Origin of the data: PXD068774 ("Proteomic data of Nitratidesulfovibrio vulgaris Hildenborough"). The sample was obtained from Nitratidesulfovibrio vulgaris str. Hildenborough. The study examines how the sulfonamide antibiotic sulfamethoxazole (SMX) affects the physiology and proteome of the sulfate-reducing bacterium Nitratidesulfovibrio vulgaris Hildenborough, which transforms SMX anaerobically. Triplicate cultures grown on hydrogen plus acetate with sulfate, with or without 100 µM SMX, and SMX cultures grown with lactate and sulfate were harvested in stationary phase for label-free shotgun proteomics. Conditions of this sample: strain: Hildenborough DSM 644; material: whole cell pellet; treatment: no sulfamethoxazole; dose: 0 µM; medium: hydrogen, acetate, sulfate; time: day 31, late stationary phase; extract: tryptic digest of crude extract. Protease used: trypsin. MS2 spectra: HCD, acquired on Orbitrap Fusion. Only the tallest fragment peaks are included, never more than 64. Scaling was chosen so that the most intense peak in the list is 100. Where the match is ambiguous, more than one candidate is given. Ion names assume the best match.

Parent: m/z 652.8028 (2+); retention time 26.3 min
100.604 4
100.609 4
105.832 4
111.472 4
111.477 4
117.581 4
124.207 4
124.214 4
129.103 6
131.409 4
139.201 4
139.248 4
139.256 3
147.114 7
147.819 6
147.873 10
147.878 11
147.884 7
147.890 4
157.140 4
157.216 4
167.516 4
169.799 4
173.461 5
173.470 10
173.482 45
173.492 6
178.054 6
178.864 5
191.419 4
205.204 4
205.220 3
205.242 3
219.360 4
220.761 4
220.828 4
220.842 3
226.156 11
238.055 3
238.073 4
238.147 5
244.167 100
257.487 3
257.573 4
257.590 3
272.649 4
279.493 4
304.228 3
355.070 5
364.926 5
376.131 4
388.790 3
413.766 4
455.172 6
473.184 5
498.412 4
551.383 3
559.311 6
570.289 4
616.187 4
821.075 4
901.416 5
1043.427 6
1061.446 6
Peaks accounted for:
147.114 → y1 +K
244.167 → y2 +P
559.311 → y5 +TVD
473.184 → b4
1061.446 → b9
129.103 → y1-H2O
226.156 → y2-H2O
455.172 → b4-H2O
616.187 → b5-NH3
1043.427 → b9-H2O
376.131 → SQC[Carbamidomethyl] internal
Likeliest peptide: C[Carbamidomethyl]PSQC[Carbamidomethyl]ITVDPK [high]
Mods: carbamidomethylation on C1 and carbamidomethylation on C5; Chemical formula: C53H89N15O19S2; Theoretical neutral mass: 1303.5901 Da; Error: +0.8 ppm; Bond coverage: 4 of 10; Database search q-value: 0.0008; From protein: Ech hydrogenase, subunit EchF, putative (DVU_0429, Q72EY9); Position in protein: 52-62; Protein's organism: Nitratidesulfovibrio vulgaris; Neutral mass: 1303.591 Da; Order not shown by the fragments: C1-Q4, C5-I6, T7-D9